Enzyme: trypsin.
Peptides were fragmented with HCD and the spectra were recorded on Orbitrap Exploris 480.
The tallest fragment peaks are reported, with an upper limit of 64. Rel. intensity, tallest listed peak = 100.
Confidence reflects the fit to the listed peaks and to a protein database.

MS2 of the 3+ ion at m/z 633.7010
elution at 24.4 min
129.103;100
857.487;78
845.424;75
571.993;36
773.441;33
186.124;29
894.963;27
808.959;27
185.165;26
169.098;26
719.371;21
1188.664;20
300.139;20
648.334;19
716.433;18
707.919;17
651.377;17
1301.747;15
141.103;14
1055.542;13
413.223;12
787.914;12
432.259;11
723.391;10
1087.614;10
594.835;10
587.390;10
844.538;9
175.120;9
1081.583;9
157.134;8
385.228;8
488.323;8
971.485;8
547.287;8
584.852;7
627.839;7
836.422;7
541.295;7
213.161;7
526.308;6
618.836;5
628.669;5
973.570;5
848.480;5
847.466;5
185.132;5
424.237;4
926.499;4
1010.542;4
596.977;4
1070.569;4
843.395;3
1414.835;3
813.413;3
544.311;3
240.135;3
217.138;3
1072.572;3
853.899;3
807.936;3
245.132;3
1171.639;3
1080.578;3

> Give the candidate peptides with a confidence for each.
GKPAMILTNEKEVSLIR
ID confidence: 99%
Lower-ranked matches: none found

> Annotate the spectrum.
175.12 [y1]; 488.32 [y4]; 587.39 [y5]; 716.43 [y6]; 973.57 [y8]; 1087.61 [y9]; 544.31 [y9^2+]; 1188.66 [y10]; 594.84 [y10^2+]; 1301.75 [y11]; 651.38 [y11^2+]; 1414.84 [y12]; 707.92 [y12^2+]; 773.44 [y13^2+]; 808.96 [y14^2+]; 857.49 [y15^2+]; 571.99 [y15^3+]; 186.12 [b2]; 1171.64 [y10-NH3]; 848.48 [y15-H2O^2+]; 169.10 [b2-NH3]; 648.33 [b12-NH3^2+]; 217.14 [int. MI-CO]; 245.13 [int. MI]; 300.14 [int. PAM]; 413.22 [int. PAMI]; 526.31 [int. PAMIL]
Looks chimeric with: LVDEARELEKATDAVSR (3+), giving 213.16 [b2]; 432.26 [y4]; 547.29 [y5]; 719.37 [y7]; 813.41 [b7]; 847.47 [y8]; 926.50 [b8]; 1055.54 [b9]